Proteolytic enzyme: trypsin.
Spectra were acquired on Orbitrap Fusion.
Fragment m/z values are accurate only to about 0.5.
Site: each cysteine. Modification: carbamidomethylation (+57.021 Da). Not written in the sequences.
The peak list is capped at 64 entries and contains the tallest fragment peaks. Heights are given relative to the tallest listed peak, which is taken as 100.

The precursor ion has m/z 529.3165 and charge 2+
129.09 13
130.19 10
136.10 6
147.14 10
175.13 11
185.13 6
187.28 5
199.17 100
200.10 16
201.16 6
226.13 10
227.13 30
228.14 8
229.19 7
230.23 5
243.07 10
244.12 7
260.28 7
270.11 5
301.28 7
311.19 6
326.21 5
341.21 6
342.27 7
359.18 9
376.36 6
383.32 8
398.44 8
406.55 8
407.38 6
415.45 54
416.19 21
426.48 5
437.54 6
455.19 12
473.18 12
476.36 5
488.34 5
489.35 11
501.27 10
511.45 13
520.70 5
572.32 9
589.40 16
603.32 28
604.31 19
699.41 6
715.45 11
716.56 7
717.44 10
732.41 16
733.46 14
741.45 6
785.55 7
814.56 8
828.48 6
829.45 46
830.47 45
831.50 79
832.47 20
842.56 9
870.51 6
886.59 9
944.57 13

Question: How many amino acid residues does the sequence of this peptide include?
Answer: It contains 9 residues.

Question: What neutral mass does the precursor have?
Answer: 1056.618 Da, which is the difference m/z − 1.00728 multiplied by 2.

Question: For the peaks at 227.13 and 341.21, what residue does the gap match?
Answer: Measured gap 114.08 versus residue mass 114.04: a match to asparagine (N).

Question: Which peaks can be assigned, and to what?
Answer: 147.14 [y1 +K], 260.28 [y2 +I], 488.34 [y4 +EV], 589.40 [y5 +T], 717.44 [y6 +Q], 831.50 [y7 +N], 416.19 [y7(2+)], 944.57 [y8 +I], 227.13 [b2 +LI], 341.21 [b3 +N], 129.09 [y1-H2O], 342.27 [y3-NH3], 572.32 [y5-NH3], 199.17 [a2], 359.18 [y3 or y6(2+)], 832.47 [y7 isotope]

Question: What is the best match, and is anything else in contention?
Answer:
1. LINQTEVIK [near certain]

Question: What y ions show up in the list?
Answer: y1, y2, y4, y5, y6, y7 and y8.

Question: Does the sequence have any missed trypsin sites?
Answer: No missed sites.